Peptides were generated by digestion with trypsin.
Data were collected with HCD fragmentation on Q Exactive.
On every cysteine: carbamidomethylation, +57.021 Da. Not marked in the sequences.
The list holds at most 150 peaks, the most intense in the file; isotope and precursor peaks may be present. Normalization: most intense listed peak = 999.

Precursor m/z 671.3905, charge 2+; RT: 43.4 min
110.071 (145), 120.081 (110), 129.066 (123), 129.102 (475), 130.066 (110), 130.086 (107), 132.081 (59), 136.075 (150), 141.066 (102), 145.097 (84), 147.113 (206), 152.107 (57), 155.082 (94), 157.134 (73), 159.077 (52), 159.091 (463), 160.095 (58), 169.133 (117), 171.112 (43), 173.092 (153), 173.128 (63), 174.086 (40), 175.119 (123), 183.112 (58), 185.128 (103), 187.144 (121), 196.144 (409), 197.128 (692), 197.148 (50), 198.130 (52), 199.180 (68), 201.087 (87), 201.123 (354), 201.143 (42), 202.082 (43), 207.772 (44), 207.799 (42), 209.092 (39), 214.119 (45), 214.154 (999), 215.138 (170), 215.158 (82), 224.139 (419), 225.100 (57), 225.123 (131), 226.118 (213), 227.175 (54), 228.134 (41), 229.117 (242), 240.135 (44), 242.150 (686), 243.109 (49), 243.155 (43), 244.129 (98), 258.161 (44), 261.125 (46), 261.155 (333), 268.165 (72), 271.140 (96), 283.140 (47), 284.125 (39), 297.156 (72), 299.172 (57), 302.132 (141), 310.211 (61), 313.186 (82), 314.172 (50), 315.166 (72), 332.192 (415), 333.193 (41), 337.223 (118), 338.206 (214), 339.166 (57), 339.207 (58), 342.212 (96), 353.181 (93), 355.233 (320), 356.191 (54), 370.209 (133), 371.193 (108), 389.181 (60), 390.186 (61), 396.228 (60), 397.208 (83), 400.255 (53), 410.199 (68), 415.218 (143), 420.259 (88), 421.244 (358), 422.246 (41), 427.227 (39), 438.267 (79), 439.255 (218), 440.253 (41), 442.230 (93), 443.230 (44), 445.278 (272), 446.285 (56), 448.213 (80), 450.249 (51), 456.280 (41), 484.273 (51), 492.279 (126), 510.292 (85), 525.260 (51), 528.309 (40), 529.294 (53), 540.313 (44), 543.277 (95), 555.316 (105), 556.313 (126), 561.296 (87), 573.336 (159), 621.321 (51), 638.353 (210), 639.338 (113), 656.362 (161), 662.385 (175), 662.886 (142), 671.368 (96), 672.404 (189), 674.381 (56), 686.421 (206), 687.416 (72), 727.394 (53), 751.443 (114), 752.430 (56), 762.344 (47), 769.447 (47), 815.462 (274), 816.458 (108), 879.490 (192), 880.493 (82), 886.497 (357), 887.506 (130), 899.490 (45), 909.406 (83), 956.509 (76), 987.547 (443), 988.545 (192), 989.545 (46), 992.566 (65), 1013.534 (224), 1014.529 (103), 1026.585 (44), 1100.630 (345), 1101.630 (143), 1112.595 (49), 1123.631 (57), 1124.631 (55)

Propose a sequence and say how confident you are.
QLLTAELQIANK (0.99)

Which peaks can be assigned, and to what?
147.113  y(1)
261.155  y(2)
332.192  y(3)
445.278  y(4)
573.336  y(5)
686.421  y(6)
815.462  y(7)
886.497  y(8)
987.547  y(9)
1100.630  y(10)
242.150  b(2)
355.233  b(3)
456.280  b(4)
656.362  b(6)
769.447  b(7)
129.102  y(1)-H2O
130.086  y(1)-NH3
244.129  y(2)-NH3
315.166  y(3)-NH3
556.313  y(5)-NH3
224.139  b(2)-H2O
225.123  b(2)-NH3
337.223  b(3)-H2O
338.206  b(3)-NH3
438.267  b(4)-H2O
439.255  b(4)-NH3
510.292  b(5)-NH3
638.353  b(6)-H2O
639.338  b(6)-NH3
751.443  b(7)-H2O
879.490  b(8)-H2O
214.154  a(2)
662.385  parent-H2O 2+
145.097  int. TA-CO
155.082  int. TA-H2O
157.134  int. IA-CO
173.092  int. TA
185.128  int. IA
187.144  int. LT-CO
197.128  int. LT-H2O
199.180  int. LL-CO
201.087  int. AE
215.138  int. LT
227.175  int. LL
284.125  int. TAE-H2O
299.172  int. IAN
302.132  int. TAE
313.186  int. QIA
314.172  int. AEL
353.181  int. ELQ-H2O
371.193  int. ELQ
415.218  int. LTAE
427.227  int. QIAN
442.230  int. AELQ
484.273  int. ELQI
198.130  int. LT-H2O 13C
215.158  a(2) 13C
243.155  b(2) 13C
333.193  y(3) 13C
339.207  b(3)-NH3 13C
443.230  int. AELQ 13C
446.285  y(4) 13C
662.886  parent-H2O 2+ 13C
816.458  y(7) 13C
880.493  b(8)-H2O 13C
887.506  y(8) 13C
988.545  y(9) 13C
989.545  y(9) 13C2
1101.630  y(10) 13C

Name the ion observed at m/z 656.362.
m/z 656.362 is assigned as b(6), that is, the first 6 residues (QLLTAE), charge 1+.

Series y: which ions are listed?
y1, y2, y3, y4, y5, y6, y7, y8, y9 and y10.